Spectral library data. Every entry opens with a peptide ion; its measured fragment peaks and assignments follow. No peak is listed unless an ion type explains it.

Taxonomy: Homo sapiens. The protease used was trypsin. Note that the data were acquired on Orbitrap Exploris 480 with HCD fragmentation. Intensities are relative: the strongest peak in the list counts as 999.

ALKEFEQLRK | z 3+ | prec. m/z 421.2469
120.081(196) = immonium F
129.102(999) = y1-H2O
130.086(66) = y1-NH3
147.113(107) = y1
157.134(481) = a2
185.129(55) = b2
213.124(33) = b4-NH3²⁺
240.134(95) = internal-KE-H2O
242.187(43) = internal-LK
258.144(42) = internal-KE
264.171(52) = y4-NH3²⁺
303.215(64) = y2
397.569(42) = y9³⁺
397.901(43) = y9³⁺ iso1
410.738(57) = y6²⁺
415.567(32) = precursor-NH3³⁺
415.902(34) = precursor-NH3³⁺ iso1
416.297(75) = y3
424.256(29) = b4-H2O
466.249(119) = y7-H2O²⁺
475.260(141) = y7²⁺
527.325(29) = y4-NH3
530.307(39) = y8-H2O²⁺
530.794(116) = y8-NH3²⁺
539.306(300) = y8²⁺
544.358(142) = y4
595.845(41) = y9²⁺
656.371(31) = y5-NH3
673.403(117) = y5
820.468(216) = y6
931.501(44) = y7-H2O
949.510(271) = y7
ID confidence: near certain

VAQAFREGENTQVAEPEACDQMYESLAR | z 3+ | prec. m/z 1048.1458
120.081(43) = immonium F
143.118(87) = a2
171.113(137) = b2
175.118(85) = y1
199.108(91) = internal-EP-CO
200.104(55) = internal-AQ
201.087(62) = internal-AE
227.102(169) = internal-EP
228.135(43) = internal-QV
230.114(54) = internal-TQ
246.156(58) = y2
298.139(87) = internal-AEP
299.172(128) = b3
370.210(54) = b4
446.271(115) = y4
516.175(57) = internal-PEACD
575.315(73) = y5
593.286(139) = b11-H2O²⁺
602.291(191) = b11²⁺
657.310(132) = b12-H2O²⁺
666.319(158) = b12²⁺
673.374(75) = b6
715.849(105) = b13²⁺
738.378(148) = y6
748.323(39) = y13-NH3²⁺
756.827(288) = y13²⁺
802.419(50) = b7
869.422(138) = y7
980.453(42) = y8-NH3
988.477(117) = b9
997.474(200) = y8
1102.528(126) = b10
1112.512(93) = y9
1185.565(49) = b11-H2O
1203.573(158) = b11
1215.517(196) = y10
1286.558(199) = y11
1303.639(47) = a12
1331.635(185) = b12
1402.706(67) = a13
1415.599(80) = y12
1430.704(100) = b13
1495.623(42) = y13-NH3
1501.728(101) = b14
1512.643(999) = y13
1602.787(94) = a15
1630.781(330) = b15
1641.702(104) = y14
1712.734(153) = y15
ID confidence: near certain

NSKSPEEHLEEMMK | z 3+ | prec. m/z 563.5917
129.102(999) = y1-H2O
130.086(217) = y1-NH3
147.113(316) = y1
174.088(87) = a2
202.083(60) = b2
278.153(94) = y2
459.211(45) = y7²⁺
636.781(221) = y10²⁺
640.790(73) = b11²⁺
667.271(105) = y5
680.297(200) = y11²⁺
744.349(70) = y12²⁺
780.356(120) = y6
917.426(87) = y7
1046.469(65) = y8
1175.512(48) = y9
1272.560(51) = y10
ID confidence: near certain

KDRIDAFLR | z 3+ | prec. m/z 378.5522
120.081(388) = immonium F
158.093(64) = y1-NH3
175.119(374) = y1
192.105(38) = b3-NH3²⁺
271.177(73) = y2-NH3
272.137(44) = internal-DR
288.203(183) = y2
306.161(135) = b5-NH3²⁺
372.876(241) = precursor-NH3³⁺
383.201(36) = b3-NH3
385.219(45) = internal-DRI
435.269(154) = y3
445.763(282) = y7²⁺
494.270(56) = y8-H2O²⁺
500.249(145) = internal-DRID
503.276(999) = y8²⁺
506.309(266) = y4
611.314(82) = b5-NH3
621.339(118) = y5
682.347(49) = b6-NH3
734.417(78) = y6
ID confidence: near certain